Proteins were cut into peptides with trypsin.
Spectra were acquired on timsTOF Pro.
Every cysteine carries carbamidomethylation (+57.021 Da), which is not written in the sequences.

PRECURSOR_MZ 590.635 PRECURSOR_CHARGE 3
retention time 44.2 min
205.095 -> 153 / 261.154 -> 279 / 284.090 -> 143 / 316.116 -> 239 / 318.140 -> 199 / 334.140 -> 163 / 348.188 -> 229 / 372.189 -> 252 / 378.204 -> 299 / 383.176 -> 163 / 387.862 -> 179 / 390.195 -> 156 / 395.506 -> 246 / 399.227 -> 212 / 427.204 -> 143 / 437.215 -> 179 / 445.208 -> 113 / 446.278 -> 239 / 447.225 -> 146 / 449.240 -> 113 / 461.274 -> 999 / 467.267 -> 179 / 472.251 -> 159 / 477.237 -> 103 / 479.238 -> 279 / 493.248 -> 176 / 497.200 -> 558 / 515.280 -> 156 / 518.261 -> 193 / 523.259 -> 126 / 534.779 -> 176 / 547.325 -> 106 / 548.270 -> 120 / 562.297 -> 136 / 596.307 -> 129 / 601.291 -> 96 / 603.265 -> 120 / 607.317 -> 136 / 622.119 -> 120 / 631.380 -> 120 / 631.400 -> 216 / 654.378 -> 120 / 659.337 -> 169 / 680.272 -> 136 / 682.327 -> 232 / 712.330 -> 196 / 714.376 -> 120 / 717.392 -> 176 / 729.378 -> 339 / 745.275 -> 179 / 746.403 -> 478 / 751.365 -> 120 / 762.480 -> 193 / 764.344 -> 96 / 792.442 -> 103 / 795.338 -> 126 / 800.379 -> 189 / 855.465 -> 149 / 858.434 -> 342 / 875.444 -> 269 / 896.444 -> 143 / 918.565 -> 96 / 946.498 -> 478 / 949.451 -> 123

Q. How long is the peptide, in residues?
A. The peptide has 16 residues.

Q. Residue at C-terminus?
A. The residue is lysine (K).

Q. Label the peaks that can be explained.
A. 261.15: y2, 316.12: AED internal, 334.14: AFD internal, 348.19: y3, 378.20: b3, 399.23: DGLL internal, 447.23: AFDL internal, 449.24: b4, 461.27: y4, 497.20: YAFD internal, 596.31: b5, 631.38: y6, 729.38: y7-NH3, 746.40: y7, 858.43: y8-NH3, 875.44: y8, 946.50: y9

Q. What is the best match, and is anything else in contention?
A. TIYAFDLAEDGLLSNK, 0.99

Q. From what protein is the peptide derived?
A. D-xylonolactone lactonase (xylC, Q9A9Z1), residues 165 to 180.

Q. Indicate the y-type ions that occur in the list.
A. y2, y3, y4, y6, y7, y8 and y9.

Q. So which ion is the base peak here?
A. Ion: y4. m/z: 461.274. Corresponds to the last 4 residues (LSNK), charge 1+.